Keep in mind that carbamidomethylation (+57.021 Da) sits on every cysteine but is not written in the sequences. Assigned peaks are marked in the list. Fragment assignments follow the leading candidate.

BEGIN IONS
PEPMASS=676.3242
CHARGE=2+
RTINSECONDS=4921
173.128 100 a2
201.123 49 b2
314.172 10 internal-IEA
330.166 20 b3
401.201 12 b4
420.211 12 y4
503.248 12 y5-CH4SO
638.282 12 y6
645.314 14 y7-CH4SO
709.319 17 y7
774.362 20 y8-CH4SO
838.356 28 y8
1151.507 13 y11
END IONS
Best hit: SIEALEAAM[Oxidation]TGDK
Est. probability: 99%
Next best: -
Calculated mass: 1350.6337 Da; Precursor error: +0.1 ppm

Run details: The material is from Pseudomonas aeruginosa PAO1. The sample: material: cells; medium: M9 minimal medium; time: 16 h (mid-log phase). Cleaved with trypsin. The spectra were recorded on Q Exactive.